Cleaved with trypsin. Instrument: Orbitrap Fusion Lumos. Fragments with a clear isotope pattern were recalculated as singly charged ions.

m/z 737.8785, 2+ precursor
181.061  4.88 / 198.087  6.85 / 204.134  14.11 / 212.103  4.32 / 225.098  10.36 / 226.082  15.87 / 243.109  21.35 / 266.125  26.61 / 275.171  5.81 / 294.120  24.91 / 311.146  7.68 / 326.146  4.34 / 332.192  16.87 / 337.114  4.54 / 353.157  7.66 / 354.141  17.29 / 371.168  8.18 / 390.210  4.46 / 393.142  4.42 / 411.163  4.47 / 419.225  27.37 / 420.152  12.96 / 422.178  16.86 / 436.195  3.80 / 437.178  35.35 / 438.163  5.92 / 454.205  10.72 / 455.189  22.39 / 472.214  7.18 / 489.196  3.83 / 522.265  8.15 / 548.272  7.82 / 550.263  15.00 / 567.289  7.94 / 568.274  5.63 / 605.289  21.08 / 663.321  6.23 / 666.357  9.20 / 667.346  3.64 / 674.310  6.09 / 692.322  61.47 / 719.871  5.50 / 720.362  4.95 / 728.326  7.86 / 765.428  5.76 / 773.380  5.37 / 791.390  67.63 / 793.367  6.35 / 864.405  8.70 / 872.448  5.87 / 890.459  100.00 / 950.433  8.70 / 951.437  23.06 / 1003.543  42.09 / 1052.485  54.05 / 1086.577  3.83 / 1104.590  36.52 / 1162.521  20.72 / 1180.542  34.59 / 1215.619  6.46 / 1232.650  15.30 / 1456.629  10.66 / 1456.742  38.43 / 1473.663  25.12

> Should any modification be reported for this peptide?
Nope.

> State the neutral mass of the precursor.
The expression (m/z − 1.00728) × 2 evaluates to 1473.742 Da.

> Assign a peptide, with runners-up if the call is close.
QNQTIVVSGESGAGK, probability 99%

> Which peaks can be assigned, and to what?
890.46 [y10], 791.39 [y9], 692.32 [y8], 1003.54 [y11], 1104.59 [y12], 419.23 [y5], 455.19 [b4-NH3], 243.11 [b2], 605.29 [y7], 354.14 [b3-NH3], 332.19 [y4], 226.08 [b2-NH3], 1232.65 [y13], 204.13 [y2], 454.21 [b4-H2O], 225.10 [b2-H2O], 666.36 [b6-H2O], 371.17 [b3], 567.29 [b5-H2O], 548.27 [y6], 353.16 [b3-H2O], 472.21 [b4], 1215.62 [y13-NH3], 674.31 [y8-H2O], 872.45 [y10-H2O], 275.17 [y3], 765.43 [b7-H2O], 568.27 [b5-NH3], 773.38 [y9-H2O], 1086.58 [y12-H2O], 667.35 [b6-NH3]